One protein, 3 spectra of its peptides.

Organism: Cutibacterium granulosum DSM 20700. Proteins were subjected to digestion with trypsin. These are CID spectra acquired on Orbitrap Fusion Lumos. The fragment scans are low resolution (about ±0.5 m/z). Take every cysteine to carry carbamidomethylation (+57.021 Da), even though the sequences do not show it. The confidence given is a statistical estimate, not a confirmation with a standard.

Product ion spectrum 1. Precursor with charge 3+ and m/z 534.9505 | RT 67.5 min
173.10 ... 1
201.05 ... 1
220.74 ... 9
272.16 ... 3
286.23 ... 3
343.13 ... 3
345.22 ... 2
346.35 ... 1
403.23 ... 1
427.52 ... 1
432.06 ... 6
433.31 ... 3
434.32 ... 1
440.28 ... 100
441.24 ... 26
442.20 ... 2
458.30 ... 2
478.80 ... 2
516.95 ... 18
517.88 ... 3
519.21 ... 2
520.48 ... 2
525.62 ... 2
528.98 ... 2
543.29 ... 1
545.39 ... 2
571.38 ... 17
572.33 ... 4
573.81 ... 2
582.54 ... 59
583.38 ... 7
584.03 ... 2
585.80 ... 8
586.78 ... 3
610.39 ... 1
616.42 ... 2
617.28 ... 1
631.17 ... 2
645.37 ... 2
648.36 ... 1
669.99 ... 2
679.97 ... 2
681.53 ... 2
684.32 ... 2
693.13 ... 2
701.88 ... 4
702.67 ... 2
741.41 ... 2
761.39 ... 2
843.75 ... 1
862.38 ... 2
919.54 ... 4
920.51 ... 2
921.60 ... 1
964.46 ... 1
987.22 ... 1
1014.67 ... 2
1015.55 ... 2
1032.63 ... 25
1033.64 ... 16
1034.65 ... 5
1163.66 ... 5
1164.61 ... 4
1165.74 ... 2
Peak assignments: y2 at 272.16; y4 at 440.28; y4^2 at 220.74; y5 at 571.38; y5^2 at 286.23; y13^2 at 701.88; b8^2 at 432.06; b9 at 919.54; b10 at 1032.63; b10^2 at 516.95; b11 at 1163.66; b11^2 at 582.54; b10-H2O at 1014.67; parent-H2O^3 at 528.98; y4 isotope at 441.24; y5 isotope at 572.33; b9 isotope at 920.51; b10 isotope at 1033.64; b11 isotope at 1164.61
Rank 1: SLGNFELTGLMPAPR
Estimated probability: 99%
Other candidates: none close

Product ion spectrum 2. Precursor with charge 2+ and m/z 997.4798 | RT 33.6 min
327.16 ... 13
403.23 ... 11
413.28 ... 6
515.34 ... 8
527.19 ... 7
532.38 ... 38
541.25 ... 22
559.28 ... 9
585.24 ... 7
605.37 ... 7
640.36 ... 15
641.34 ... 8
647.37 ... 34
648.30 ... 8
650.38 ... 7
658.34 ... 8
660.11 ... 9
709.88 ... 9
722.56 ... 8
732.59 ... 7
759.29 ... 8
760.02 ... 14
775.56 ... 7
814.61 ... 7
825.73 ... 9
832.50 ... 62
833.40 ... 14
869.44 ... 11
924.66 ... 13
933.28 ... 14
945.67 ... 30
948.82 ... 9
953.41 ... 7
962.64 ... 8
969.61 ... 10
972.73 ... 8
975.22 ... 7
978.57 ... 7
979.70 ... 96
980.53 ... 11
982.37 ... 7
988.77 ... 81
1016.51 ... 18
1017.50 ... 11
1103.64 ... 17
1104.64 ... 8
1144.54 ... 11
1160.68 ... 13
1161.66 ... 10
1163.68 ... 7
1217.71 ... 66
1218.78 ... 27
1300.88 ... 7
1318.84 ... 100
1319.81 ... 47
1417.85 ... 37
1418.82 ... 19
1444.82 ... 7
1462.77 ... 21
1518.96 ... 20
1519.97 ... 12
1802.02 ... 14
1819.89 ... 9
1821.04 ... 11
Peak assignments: y3 at 403.23; y4 at 532.38; y5 at 647.37; y6 at 775.56; y7 at 832.50; y8 at 945.67; y9 at 1016.51; y10 at 1103.64; y11 at 1160.68; y12 at 1217.71; y13 at 1318.84; y13^2 at 660.11; y14 at 1417.85; y15 at 1518.96; y15^2 at 760.02; y16^2 at 825.73; y18^2 at 933.28; b10 at 978.57; b15 at 1462.77; b18 at 1819.89; y4-NH3 at 515.34; y7-H2O at 814.61; y13-H2O at 1300.88; b3-H2O at 327.16; b5-H2O at 559.28; b6-H2O at 658.34; b7-H2O at 759.29; b12-H2O at 1144.54; b15-H2O at 1444.82; parent-H2O^2 at 988.77; y5 isotope at 648.30; y7 isotope at 833.40; y9 isotope at 1017.50; y10 isotope at 1104.64; y11 isotope at 1161.66; y12 isotope at 1218.78; y13 isotope at 1319.81; y14 isotope at 1418.82; y15 isotope at 1519.97; b18 isotope at 1821.04
Rank 1: EQSMTVTGGSALGKDEIDR
Estimated probability: 99%
Other candidates: none close

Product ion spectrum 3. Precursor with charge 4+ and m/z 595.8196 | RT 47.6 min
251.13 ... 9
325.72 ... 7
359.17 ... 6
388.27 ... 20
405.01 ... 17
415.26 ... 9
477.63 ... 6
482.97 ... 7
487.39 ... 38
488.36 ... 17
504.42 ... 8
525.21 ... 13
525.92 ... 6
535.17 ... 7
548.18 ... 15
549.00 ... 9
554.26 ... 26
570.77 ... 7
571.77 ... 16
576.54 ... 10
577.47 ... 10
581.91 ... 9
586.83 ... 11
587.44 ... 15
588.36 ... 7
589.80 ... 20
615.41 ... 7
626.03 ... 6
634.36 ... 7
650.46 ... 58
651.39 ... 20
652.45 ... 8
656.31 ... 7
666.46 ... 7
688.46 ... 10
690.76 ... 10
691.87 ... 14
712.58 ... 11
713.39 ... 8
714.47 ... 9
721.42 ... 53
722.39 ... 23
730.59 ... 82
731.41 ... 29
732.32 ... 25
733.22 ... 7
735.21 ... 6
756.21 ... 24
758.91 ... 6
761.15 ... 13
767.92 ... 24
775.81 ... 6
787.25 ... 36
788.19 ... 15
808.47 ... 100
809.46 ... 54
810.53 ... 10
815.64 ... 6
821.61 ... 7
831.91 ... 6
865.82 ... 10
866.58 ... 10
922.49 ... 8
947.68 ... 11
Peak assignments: y3 at 388.27; y4 at 487.39; y5 at 650.46; y5^2 at 325.72; y6 at 721.42; y7 at 808.47; y10^2 at 589.80; b4 at 415.26; b11^2 at 666.46; b12^2 at 730.59; b15^2 at 865.82; b16^2 at 947.68; b14-H2O^2 at 821.61; a8 at 922.49; b14^3 or b9^2 at 554.26; b13^2 or b7 at 787.25; y4 isotope at 488.36; y5 isotope at 651.39; y6 isotope at 722.39; y7 isotope at 809.46
Rank 1: VSIDEKDYRPQQISAYVLQK
Estimated probability: 99%
Other candidates: none close

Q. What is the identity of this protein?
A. Chaperone protein DnaK (dnaK, U1FCX6).

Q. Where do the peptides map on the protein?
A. VSIDEKDYRPQQISAYVLQK (79-98), SLGNFELTGLMPAPR (425-439), EQSMTVTGGSALGKDEIDR (468-486).

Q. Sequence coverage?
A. 9% of the protein: 54 of 615 residues.